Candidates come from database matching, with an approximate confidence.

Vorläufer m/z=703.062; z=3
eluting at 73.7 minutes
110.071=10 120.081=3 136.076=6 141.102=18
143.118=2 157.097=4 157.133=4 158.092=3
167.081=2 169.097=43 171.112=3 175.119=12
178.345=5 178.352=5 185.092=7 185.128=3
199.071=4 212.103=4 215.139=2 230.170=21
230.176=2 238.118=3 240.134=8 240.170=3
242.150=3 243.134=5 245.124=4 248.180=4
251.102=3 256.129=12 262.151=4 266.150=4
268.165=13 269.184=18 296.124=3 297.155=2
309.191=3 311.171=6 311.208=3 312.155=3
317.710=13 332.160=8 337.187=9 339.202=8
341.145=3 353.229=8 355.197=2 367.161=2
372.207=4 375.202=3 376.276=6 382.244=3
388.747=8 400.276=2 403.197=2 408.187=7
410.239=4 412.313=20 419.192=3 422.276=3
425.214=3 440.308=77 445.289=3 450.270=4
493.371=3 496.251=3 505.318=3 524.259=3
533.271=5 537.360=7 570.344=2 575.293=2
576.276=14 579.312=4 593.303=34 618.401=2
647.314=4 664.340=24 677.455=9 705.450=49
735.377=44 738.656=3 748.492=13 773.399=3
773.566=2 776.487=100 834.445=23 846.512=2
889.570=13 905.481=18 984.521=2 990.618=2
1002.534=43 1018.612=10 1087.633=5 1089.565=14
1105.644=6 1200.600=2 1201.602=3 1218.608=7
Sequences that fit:
1. [TMT6plex]-PLPPAAIESPAVAAPAYSR	0.99
Formula: C94[13C]4H156N23[15N]O27
Intensity explained: 84%
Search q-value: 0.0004
Protein's organism: Homo sapiens
Residues the ladder does not order: P1-L2, P4-A5
Peaks accounted for: y1 175.119, y2 262.151, y3 425.214, y4 496.251, y5 593.303, y5^2+ 297.155, y6 664.340, y7 735.377, y8 834.445, y9 905.481, y10 1002.534, y11 1089.565, y12 1218.608, b2 440.308, b3 537.360, b5 705.450, b6 776.487, b7 889.570, b8 1018.612, b9 1105.644, y1-NH3 158.092, y2-NH3 245.124, y3-NH3 408.187, y5-H2O 575.293, y5-NH3 576.276, y6-NH3 647.314, y10-H2O 984.521, y12-H2O 1200.600, b9-H2O 1087.633, a2 412.313, a5 677.455, a6 748.492, a8 990.618, PA-CO internal 141.102, AV-CO internal 143.118, SP-CO internal 157.097, AI-CO internal 157.133, SP-H2O internal 167.081, PA internal 169.097, AV internal 171.112, SP internal 185.092, AI internal 185.128, IE-CO internal 215.139, SPA-H2O internal 238.118, PAA internal 240.134, AVA internal 242.150, IE internal 243.134, YS internal 251.102, SPA internal 256.129, PPA internal 266.150, PAV internal 268.165, AAPA internal 311.171, PAY internal 332.160, PPAA internal 337.187, PAVA internal 339.202, SPAV internal 355.197, APAY internal 403.197, PAVAA internal 410.239, PAYS internal 419.192, PPAAI internal 450.270, PPAAIE internal 579.312, Imm-Y 136.076, intact tag 230.170, y12-H2O isotope 1201.602

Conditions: Species listed for the study: Homo sapiens and Mus musculus. Sample conditions: material: patient-derived xenograft tumor; clinical group: ER-positive breast cancer; fraction: 04. Protease: trypsin. Instrument: LTQ Orbitrap, HCD.